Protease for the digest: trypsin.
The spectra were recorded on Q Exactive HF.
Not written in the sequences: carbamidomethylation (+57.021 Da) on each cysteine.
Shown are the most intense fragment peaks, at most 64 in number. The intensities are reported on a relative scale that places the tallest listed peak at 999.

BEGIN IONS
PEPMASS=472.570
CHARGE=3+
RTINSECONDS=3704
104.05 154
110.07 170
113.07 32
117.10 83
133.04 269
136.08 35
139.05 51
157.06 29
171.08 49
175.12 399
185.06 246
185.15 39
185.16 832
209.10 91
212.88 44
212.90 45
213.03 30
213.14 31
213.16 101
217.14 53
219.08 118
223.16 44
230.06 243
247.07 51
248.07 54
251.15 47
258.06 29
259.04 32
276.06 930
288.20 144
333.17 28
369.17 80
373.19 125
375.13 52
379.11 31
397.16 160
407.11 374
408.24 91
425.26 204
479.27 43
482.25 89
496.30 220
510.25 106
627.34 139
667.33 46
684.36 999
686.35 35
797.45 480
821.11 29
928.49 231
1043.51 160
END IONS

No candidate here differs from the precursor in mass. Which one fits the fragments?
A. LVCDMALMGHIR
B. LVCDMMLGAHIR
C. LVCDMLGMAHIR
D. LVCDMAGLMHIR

Chosen: C (LVCDMLGMAHIR). Matched fragment ions of the b and y series: 9 for A, 10 for B, 12 for C and 9 for D.

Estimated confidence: 99%
Annotated peaks: 684.36 y6 | 276.06 CD internal | 185.16 a2 | 797.45 y7 | 175.12 y1 | 407.11 CDM internal | 133.04 imm(C(cam)) | 928.49 y8 | 496.30 y4 | 425.26 y3 | 110.07 imm(H) | 1043.51 y9 | 397.16 GMAH internal | 104.05 imm(M) | 288.20 y2 | 627.34 y5 | 373.19 b3 | 219.08 DM-CO internal | 213.16 b2 | 408.24 y3-NH3 | 209.10 AH internal | 248.07 CD-CO internal | 375.13 VCD internal | 247.07 DM internal | 251.15 HI internal | 667.33 y6-NH3 | 223.16 HI-CO internal | 479.27 y4-NH3 | 213.14 y3++